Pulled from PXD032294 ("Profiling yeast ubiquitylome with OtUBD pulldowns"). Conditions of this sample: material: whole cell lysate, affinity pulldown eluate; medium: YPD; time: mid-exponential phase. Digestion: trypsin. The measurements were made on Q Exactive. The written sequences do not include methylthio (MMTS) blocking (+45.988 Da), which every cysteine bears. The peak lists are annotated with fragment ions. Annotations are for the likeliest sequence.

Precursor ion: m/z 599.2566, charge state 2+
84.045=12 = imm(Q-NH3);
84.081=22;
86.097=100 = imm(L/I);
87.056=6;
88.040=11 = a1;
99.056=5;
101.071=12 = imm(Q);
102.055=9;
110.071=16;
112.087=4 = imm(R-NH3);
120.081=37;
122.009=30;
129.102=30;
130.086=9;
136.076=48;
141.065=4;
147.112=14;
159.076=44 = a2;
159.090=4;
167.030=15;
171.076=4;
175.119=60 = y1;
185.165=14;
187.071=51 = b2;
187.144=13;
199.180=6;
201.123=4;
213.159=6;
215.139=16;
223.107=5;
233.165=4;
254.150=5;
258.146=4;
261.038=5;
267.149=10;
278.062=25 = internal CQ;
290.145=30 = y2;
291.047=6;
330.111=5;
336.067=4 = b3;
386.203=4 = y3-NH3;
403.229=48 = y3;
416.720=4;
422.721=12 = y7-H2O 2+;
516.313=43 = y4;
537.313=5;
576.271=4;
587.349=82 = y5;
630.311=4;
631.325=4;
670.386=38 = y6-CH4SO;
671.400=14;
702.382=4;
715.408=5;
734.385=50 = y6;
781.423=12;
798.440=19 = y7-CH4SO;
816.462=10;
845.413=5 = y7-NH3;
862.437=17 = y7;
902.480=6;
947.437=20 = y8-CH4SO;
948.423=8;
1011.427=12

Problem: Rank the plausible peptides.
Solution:
- DACQM[Oxidation]ALLDR, very strong

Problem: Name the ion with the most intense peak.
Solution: The m/z 86.097 peak is imm(L/I), meaning the immonium ion of leucine or isoleucine.

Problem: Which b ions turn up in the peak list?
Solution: b2 and b3.

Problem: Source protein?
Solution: Alpha-factor-transporting ATPase (STE6, P12866), residues 477 to 486.